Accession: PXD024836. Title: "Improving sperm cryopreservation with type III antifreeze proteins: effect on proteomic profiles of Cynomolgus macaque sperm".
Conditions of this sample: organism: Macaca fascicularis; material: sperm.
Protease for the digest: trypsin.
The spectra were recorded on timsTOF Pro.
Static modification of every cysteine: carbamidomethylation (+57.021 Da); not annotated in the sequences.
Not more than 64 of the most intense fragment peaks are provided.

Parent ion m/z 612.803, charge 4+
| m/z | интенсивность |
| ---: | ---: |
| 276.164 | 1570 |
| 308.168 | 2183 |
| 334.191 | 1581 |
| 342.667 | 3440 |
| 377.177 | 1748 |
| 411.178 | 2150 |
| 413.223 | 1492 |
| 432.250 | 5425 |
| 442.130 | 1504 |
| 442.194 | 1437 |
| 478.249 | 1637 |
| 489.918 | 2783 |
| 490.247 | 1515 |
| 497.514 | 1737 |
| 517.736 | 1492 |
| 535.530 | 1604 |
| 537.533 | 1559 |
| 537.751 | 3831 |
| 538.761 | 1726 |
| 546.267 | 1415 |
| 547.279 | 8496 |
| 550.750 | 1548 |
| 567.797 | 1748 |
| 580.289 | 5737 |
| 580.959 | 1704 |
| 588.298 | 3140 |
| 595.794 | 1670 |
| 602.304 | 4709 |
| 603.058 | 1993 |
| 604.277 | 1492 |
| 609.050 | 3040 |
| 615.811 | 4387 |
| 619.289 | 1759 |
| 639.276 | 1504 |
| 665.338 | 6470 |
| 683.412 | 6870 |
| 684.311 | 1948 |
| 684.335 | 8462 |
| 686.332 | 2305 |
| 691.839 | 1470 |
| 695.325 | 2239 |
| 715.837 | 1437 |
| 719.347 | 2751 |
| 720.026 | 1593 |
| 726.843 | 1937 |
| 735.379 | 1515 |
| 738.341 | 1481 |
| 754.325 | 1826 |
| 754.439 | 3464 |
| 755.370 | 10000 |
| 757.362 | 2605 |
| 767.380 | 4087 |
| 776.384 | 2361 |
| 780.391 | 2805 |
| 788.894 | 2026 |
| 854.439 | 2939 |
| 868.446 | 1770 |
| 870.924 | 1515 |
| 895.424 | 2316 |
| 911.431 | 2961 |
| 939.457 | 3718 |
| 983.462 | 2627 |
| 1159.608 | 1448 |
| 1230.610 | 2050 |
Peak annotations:
308.168,int. AHV
342.667,y(6)(2+)
377.177,int. AGFT
411.178,int. AMAH
432.250,y(4)
478.249,y(9)(2+)
547.279,y(5)
580.289,y(11)(2+)
615.811,y(12)(2+)
665.338,y(13)(2+)
684.335,y(6)
738.341,y(7)-NH3
755.370,y(7)
780.391,b(7)
854.439,y(8)
911.431,b(8)
1230.610,y(12)
Best hit: HIK(+43.01)ATDAMAHVAGFTVAHDVSAR, 45%; else (+43.01)-HIKATDAMAHVAGFTVAHDVSAR, 35%
Precursor neutral mass: 2447.183 Da